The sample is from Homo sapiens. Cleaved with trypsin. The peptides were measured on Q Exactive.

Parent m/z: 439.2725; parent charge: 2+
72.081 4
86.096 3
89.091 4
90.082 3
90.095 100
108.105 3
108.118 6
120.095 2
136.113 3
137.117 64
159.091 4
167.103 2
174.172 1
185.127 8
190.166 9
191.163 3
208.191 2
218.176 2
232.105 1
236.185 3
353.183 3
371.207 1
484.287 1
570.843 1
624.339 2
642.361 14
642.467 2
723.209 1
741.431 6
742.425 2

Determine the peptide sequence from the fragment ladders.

Given a precursor m/z of 439.2725 and a charge of 2+, the neutral mass equals 876.530 Da.

y ladder (C-terminus first), start = water + proton (19.018):
y1 185.127: +166.109 = R(+10.01)
y2 371.207: +186.080 = W
y3 484.287: +113.080 = L/I
y5 642.361: +158.074 = perhaps A + S, or G + T (order unknown)
y6 741.431: +99.070 = V
Delta mass, final y ion to intact peptide (MH+): 136.11 = K(+8.01)

Reading, N- to C-terminus: K(+8)V[158.074]LWR(+10) (unresolved stretches are given as masses). Each L may be isoleucine.

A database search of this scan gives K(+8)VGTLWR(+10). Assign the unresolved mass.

158.074 = GT (calculated 158.069)
Peptide mass: 876.530 Da (calculated).

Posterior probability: 0.99
Fragment ions:
72.081 imm. V
86.096 imm. L/I
159.091 imm. W
185.127 y1
208.191 a2
218.176 b2-18
236.185 b2
371.207 y2
484.287 y3
642.361 y5
741.431 y6